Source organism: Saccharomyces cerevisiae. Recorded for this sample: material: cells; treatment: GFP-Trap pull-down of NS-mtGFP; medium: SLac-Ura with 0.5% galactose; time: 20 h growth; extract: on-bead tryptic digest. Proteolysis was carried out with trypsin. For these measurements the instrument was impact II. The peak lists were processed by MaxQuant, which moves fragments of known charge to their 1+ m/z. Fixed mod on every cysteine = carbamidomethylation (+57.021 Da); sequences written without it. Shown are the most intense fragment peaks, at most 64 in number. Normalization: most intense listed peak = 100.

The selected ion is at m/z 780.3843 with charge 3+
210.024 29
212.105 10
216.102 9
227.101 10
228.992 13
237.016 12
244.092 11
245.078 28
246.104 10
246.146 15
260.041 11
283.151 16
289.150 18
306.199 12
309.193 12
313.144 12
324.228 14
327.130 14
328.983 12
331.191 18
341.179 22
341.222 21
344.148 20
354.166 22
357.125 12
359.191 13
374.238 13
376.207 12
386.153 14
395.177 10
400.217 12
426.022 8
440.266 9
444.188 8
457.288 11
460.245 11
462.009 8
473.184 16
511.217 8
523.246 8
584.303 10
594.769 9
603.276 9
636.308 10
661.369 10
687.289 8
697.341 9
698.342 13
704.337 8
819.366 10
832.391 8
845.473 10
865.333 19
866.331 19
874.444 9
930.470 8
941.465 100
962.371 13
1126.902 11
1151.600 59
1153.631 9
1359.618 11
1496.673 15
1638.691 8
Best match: DIDEYDNPLLPLPFNFNFR
Estimated confidence: highly likely
Runners-up: -
Chemical formula: C110H155N25O32
Calculated monoisotopic mass: 2338.1270 Da
Explained intensity: 30%
Bond coverage: 7 of 18
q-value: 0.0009
Protein: Mitochondrial peculiar membrane protein 1 (MPM1, P40364)
Species: Saccharomyces cerevisiae
Observed mass: 2338.131 Da
Residues whose order the peaks leave open: D1-D3, Y5-N7, P11-L12, P13-F14, N15-R19
Fragment matches: 324.228 internal PLL | 327.130 internal DNP | 344.148 b3 | 473.184 b4 | 697.341 y5 | 865.333 b7 | 866.331 b7 isotope | 941.465 y7 | 962.371 b8 | 1151.600 y9